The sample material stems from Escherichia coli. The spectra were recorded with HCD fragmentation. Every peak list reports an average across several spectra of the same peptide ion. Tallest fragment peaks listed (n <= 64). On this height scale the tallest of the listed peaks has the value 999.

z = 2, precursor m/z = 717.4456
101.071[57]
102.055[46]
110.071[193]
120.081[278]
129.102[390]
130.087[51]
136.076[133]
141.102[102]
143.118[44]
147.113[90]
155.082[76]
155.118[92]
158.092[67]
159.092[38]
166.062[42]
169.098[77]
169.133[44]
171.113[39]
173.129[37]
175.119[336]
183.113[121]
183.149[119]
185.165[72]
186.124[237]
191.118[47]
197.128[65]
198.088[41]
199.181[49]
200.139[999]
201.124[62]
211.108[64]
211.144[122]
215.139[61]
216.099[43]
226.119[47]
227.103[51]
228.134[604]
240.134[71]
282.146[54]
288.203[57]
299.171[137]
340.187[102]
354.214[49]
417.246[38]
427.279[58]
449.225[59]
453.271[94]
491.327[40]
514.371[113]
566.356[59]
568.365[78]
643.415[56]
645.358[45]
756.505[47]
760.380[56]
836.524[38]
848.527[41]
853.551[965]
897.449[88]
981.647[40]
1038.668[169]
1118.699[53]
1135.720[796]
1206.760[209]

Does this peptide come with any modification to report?
No, there is none to report.

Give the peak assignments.
175.119 = y1; 288.203 = y2; 514.371 = y4; 643.415 = y5; 756.505 = y6; 853.551 = y7; 427.279 = y7++; 981.647 = y8; 491.327 = y8++; 1038.668 = y9; 1135.720 = y10; 568.365 = y10++; 1206.760 = y11; 228.134 = b2; 299.171 = b3; 158.092 = y1-NH3; 836.524 = y7-NH3; 1118.699 = y10-NH3; 211.108 = b2-NH3; 282.146 = b3-NH3; 200.139 = a2; 141.102 = internal AP-CO; 155.082 = internal PG; 169.098 = internal AP; 183.149 = internal PL-CO; 186.124 = internal GK; 211.144 = internal PL; 226.119 = internal APG; 340.187 = internal PLE; 354.214 = internal APGK; 453.271 = internal PLEL; 566.356 = internal PLELL; 102.055 = imm E

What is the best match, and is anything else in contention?
NIAPGKPLELLLR 99%

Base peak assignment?
m/z 200.139 corresponds to a2, i.e. the first 2 residues (NI), charge 1+, minus CO.

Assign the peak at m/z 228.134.
The ion b2 accounts for m/z 228.134: the first 2 residues (NI), charge 1+.